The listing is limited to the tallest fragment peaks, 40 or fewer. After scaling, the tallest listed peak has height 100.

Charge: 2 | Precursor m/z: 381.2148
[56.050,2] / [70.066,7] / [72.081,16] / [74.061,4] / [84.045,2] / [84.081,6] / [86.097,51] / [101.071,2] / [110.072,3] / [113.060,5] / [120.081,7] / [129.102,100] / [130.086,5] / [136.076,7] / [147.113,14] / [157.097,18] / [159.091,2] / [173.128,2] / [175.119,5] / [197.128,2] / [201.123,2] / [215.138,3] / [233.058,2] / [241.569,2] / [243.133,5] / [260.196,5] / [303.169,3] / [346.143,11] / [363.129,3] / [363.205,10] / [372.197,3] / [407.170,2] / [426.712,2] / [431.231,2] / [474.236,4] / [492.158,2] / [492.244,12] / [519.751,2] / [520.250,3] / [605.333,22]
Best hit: GVIECLK
Posterior probability: 0.99
Calculated mass: 760.4153 Da; Error: -0.3 ppm; Backbone bonds with an ion: 5 of 6; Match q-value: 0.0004
What each peak is: 72.08 is V immonium, 84.05 is E-H2O immonium, 84.08 is K-NH3 immonium, 86.10 is L/I immonium, 129.10 is a2, 130.09 is y1-NH3, 147.11 is y1, 157.10 is b2, 215.14 is int(IE-CO), 233.06 is int(EC), 243.13 is int(IE), 260.20 is y2, 303.17 is y5++, 346.14 is int(IEC), 363.21 is y3, 474.24 is y4-H2O, 492.24 is y4, 605.33 is y5

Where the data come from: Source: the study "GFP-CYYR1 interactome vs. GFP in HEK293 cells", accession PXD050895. Species of origin: Homo sapiens. Recorded for this sample: strain: HEK293; material: cell lysate; extract: GFP-Trap affinity pull-down. Peptides were produced with trypsin as the protease. Instrument used: Q Exactive HF-X. Fragmentation used: HCD.